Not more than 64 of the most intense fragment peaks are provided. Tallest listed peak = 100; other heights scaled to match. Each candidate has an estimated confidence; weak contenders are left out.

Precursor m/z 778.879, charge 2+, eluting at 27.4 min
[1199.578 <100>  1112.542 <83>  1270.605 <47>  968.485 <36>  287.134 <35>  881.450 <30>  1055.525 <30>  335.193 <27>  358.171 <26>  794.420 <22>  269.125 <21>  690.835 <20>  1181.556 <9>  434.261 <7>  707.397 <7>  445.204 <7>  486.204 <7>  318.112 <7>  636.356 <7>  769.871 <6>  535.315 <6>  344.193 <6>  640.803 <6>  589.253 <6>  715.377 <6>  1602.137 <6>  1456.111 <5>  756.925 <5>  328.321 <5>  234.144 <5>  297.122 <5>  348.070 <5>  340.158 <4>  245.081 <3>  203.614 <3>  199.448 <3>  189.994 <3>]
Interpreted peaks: 234.144 y2; 269.125 b3-H2O; 287.134 b3; 335.193 y3; 340.158 b4-H2O; 358.171 b4; 434.261 y4; 445.204 b5; 535.315 y5; 589.253 b7; 636.356 y6; 690.835 y15-H2O++; 707.397 y7; 769.871 precursor-H2O++; 794.420 y8; 881.450 y9; 968.485 y10; 1055.525 y11; 1112.542 y12; 1181.556 y13-H2O; 1199.578 y13; 1270.605 y14
Leading candidate: ASQASGSSSSATTVTSK 99%
Modified residues: none
Matched intensity: 88%
Bonds covered: 13 of 16
From protein: Lysine-specific demethylase 3B (KDM3B, Q7LBC6)
Protein positions: 653-669
Order taken from the database: A1-Q3, S16-K17

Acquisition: organism=Homo sapiens. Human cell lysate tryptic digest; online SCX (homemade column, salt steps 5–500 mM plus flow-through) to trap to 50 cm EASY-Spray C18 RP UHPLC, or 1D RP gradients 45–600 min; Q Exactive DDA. The sample: run type: fraction series; material: cell lysate tryptic digest; method: 2D SCX-RP UHPLC-MS/MS, short gradients; fraction: SCX flow-through. For these spectra the fragmentation method was HCD.